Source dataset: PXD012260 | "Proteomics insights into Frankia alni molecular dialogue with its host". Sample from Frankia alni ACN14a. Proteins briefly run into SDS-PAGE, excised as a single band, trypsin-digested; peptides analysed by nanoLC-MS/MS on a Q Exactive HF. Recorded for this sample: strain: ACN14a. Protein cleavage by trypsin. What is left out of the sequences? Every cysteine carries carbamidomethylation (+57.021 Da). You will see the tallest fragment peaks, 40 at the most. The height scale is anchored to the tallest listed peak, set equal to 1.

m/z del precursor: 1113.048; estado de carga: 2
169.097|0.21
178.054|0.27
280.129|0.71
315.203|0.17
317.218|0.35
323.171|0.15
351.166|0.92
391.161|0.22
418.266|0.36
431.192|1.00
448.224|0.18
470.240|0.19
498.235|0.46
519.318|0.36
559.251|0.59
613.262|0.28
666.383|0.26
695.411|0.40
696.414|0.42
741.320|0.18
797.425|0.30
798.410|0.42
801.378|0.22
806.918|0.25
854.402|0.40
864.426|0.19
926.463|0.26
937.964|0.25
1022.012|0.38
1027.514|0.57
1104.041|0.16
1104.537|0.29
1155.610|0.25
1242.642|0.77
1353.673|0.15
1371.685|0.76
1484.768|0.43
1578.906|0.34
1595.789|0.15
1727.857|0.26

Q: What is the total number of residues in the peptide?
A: Peptide length = 20 residues.

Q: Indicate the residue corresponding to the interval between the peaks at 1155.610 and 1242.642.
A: The match is serine (S): gap 87.032, residue mass 87.032.

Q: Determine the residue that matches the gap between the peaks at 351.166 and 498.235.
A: The interval measures 147.069 and matches phenylalanine (F), residue mass 147.068.

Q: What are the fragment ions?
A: internal-PAFD at 431.192; b4 at 351.166; y11 at 1242.642; y12 at 1371.685; b3 at 280.129; internal-PAFDQ at 559.251; y9 at 1027.514; b5 at 498.235; y13 at 1484.768; y14-NH3++ at 798.410; b8 at 854.402; y18++ at 1022.012; y5 at 519.318; y4 at 418.266; y3 at 317.218; y7 at 797.425; p-NH3++ at 1104.537; b6 at 613.262; y6 at 666.383; y8 at 926.463; y15 at 1727.857; y10 at 1155.610; y16++ at 937.964; y14++ at 806.918; internal-FDQ at 391.161; internal-AP at 169.097; y15++ at 864.426; a5 at 470.240; b7 at 741.320; p-H2O++ at 1104.041; a4 at 323.171; y12-H2O at 1353.673; y14-NH3 at 1595.789

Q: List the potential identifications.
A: (-17.03)-QAPAFDQLESKTEMFTTGIK (confident)